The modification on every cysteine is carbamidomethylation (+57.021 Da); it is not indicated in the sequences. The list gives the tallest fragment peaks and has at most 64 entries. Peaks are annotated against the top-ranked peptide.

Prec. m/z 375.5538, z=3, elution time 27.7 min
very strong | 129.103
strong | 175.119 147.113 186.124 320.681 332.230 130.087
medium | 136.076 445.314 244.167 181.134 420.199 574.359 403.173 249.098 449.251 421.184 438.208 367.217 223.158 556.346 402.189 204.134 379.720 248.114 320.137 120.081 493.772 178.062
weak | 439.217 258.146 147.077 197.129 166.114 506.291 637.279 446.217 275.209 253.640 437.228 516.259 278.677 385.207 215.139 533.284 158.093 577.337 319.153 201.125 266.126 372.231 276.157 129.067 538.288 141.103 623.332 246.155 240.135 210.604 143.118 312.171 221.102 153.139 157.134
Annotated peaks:
147.113 y1
275.209 y2
332.230 y3
445.314 y4
223.158 y4^2
574.359 y5
266.126 b2
438.208 b4
129.103 y1-H2O
130.087 y1-NH3
556.346 y5-H2O
278.677 y5-H2O^2
248.114 b2-H2O
249.098 b2-NH3
319.153 b3-H2O
320.137 b3-NH3
420.199 b4-H2O
421.184 b4-NH3
210.604 b4-H2O^2
533.284 b5-H2O
Proposed sequence: QHATIEIGKK
Conf.: 99%
Modifications: none; Formula: C49H85N15O15; Theoretical neutral mass: 1123.6350 Da; Mass error: +4.1 ppm; Protein match: eIF-4F 25 kDa subunit (732913, Q1HPI1); Location: 168-177; Neutral mass: 1123.640 Da; Residues whose order the peaks leave open: Q1-H2, A3-T4

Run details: Organism of origin: Bombyx mori. Experimental condition: material: whole animal; time: pupa, day 3 post-pupation; stage: pupa. Digest: trypsin. Fragment spectra were generated by HCD and measured on Orbitrap Exploris 480.